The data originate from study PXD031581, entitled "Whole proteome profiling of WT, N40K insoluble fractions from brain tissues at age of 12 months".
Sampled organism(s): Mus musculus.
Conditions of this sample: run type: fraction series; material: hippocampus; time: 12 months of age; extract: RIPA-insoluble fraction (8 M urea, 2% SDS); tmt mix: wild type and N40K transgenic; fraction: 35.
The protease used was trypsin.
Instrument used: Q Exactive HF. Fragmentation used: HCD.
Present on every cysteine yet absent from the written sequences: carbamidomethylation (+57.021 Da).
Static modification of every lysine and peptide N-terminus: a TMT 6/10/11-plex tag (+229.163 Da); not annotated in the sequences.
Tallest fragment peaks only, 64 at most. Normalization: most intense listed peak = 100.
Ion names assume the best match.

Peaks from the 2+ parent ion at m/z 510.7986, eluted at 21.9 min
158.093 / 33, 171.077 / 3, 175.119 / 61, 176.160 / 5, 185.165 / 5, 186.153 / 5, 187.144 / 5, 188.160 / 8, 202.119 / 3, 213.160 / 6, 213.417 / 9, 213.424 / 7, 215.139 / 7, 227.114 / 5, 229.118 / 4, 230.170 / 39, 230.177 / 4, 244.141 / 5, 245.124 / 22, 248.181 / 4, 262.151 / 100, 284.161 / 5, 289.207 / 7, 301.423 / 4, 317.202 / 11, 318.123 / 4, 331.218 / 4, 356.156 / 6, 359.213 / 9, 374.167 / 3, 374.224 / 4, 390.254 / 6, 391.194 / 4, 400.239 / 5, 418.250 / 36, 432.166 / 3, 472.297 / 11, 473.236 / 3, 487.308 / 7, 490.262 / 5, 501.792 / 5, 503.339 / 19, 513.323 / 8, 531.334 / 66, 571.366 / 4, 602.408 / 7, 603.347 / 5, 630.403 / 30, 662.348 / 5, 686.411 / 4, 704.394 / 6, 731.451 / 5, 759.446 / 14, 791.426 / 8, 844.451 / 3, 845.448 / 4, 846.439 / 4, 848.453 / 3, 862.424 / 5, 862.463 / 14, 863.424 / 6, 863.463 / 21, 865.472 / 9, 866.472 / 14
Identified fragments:
- 175.119: y1 +R
- 262.151: y2 +S
- 391.194: y3 +E
- 490.262: y4 +V
- 603.347: y5 +L
- 704.394: y6 +T
- 317.202: b1 +S
- 418.250: b2 +T
- 531.334: b3 +L
- 630.403: b4 +V
- 759.446: b5 +E
- 158.093: y1-NH3
- 244.141: y2-H2O
- 245.124: y2-NH3
- 374.167: y3-NH3
- 473.236: y4-NH3
- 400.239: b2-H2O
- 513.323: b3-H2O
- 289.207: a1
- 390.254: a2
- 503.339: a3
- 602.408: a4
- 731.451: a5
- 501.792: precursor-H2O++
- 185.165: int LV-CO
- 187.144: int TL-CO
- 213.160: int LV
- 215.139: int TL
- 229.118: int VE
- 230.170: tag ion
Sequences that fit:
#1 STLVESR: high
PTMs: only the fixed ones | Chemical formula: C40[13C]4H78N11[15N]O15 | Theoretical neutral mass: 1019.5814 Da | Precursor error: +1.2 ppm | Intensity explained: 71% | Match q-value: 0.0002 | Source protein: Serine/threonine-protein kinase mTOR (Mtor, Q9JLN9) | Protein's organism: Mus musculus | Precursor neutral mass: 1019.583 Da | Order not fixed by the main ion series: none